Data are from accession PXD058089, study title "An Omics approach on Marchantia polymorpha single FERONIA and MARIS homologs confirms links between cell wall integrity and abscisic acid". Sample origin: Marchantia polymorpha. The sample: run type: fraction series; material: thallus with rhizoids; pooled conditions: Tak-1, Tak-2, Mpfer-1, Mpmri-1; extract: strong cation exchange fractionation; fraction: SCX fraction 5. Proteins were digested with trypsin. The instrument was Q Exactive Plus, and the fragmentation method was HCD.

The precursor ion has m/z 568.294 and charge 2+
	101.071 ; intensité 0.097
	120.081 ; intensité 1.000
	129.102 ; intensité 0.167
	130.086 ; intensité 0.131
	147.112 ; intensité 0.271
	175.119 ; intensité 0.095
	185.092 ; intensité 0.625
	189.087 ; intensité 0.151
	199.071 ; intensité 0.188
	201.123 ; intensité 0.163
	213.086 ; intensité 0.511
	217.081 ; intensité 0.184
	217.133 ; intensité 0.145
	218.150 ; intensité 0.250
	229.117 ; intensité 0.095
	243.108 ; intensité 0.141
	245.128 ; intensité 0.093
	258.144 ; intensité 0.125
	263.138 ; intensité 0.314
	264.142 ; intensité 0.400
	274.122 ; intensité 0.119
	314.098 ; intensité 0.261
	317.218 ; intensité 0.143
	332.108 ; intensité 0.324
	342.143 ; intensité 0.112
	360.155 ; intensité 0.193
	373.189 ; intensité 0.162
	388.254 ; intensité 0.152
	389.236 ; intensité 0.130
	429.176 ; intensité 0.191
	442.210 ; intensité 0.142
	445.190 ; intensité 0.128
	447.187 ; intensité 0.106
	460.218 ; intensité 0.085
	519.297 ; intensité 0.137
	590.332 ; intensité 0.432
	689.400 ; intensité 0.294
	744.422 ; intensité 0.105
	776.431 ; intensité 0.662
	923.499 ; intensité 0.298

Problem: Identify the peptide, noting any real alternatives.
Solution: {"DPFSVAMAVAK": "99%"}

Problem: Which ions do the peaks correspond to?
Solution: 147.112 (y1), 218.150 (y2), 317.218 (y3), 388.254 (y4), 519.297 (y5), 590.332 (y6), 689.400 (y7), 776.431 (y8), 923.499 (y9), 213.086 (b2), 360.155 (b3), 447.187 (b4), 129.102 (y1-H2O), 130.086 (y1-NH3), 201.123 (y2-NH3), 342.143 (b3-H2O), 429.176 (b4-H2O), 185.092 (a2), 217.133 (int PF-CO), 245.128 (int PF), 258.144 (int SVA), 274.122 (int AMA), 373.189 (int VAMA), 120.081 (immonium F)

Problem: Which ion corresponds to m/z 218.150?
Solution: m/z 218.150 corresponds to y2, i.e. the last 2 residues (AK), charge 1+.

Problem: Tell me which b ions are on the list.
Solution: b2, b3 and b4.